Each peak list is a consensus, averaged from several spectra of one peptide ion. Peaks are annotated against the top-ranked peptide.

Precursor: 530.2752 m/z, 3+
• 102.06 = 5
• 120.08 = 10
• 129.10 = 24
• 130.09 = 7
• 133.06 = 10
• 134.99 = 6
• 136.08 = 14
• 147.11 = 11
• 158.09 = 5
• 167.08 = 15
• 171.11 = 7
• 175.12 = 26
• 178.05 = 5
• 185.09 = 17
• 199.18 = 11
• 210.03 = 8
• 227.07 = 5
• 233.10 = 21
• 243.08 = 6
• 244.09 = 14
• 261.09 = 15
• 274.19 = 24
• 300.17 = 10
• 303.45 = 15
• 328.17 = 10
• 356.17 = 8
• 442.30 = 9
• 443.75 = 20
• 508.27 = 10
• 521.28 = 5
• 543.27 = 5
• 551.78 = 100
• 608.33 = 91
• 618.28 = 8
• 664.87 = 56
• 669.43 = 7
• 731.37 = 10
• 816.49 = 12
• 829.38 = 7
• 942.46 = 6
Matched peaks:
175.12 → y1 +R
274.19 → y2 +V
443.75 → y7++
508.27 → y8++ +E
551.78 → y9++ +S
608.33 → y10++ +I
664.87 → y11++ +I
261.09 → b2 +EM
158.09 → y1-NH3
543.27 → y9-NH3++
243.08 → b2-H2O
356.17 → b3-H2O
102.06 → a1
233.10 → a2
244.09 → int(NE)
Peptide: EMIISEVRNNEVR
Confidence: secure, 99%
Competing matches: -
Molecular formula: C65H113N21O23S | Explained intensity: 62% | Protein: Chaperone SurA (surA, P0ABZ6) | Organism: Escherichia coli | Residues the ladder does not order: E1-M2, V7-E11

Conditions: Origin (species): Escherichia coli. Acquired with HCD fragmentation.